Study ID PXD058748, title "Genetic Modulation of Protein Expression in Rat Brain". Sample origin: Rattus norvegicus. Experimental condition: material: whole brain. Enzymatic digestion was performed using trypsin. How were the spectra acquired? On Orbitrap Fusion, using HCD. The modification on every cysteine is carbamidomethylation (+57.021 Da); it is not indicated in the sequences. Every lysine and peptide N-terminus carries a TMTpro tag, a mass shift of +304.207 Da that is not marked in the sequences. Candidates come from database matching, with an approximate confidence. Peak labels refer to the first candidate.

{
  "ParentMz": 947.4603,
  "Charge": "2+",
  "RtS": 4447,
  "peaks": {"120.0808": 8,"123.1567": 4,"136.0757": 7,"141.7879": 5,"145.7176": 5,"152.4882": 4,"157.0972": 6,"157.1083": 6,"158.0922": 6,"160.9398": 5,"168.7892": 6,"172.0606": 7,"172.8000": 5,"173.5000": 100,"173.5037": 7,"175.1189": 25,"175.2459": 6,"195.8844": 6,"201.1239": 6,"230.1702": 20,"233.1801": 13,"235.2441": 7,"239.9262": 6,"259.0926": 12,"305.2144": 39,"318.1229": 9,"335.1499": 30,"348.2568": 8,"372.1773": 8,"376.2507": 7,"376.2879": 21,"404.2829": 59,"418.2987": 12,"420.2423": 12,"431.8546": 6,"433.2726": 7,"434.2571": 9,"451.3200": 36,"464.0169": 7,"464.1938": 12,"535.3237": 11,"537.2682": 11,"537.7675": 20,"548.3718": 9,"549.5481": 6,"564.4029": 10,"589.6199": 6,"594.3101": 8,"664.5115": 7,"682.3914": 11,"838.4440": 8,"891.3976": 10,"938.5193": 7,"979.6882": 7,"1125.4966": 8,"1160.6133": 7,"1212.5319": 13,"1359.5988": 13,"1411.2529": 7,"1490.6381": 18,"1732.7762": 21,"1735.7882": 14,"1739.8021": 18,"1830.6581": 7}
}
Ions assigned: 175.12 y1 | 335.15 y2 | 464.19 y3 | 891.40 y7 | 1125.50 y9 | 1212.53 y10 | 1359.60 y11 | 1490.64 y12 | 404.28 b1 | 535.32 b2 | 682.39 b3 | 157.11 y1-H2O | 158.09 y1-NH3 | 318.12 y2-NH3 | 838.44 b5-H2O | 376.29 a1 | 372.18 int. IEE | 120.08 immonium F | 305.21 tag ion
Shortlist: {"VMFSSFGQIEECR": "99%"}
Theoretical neutral mass: 1892.9085 Da
Mass error: -1.3 ppm
Matched intensity: 39%
Bonds covered: 8 of 12
Observed mass: 1892.906 Da
Order taken from the database: S5-F6, G7-E10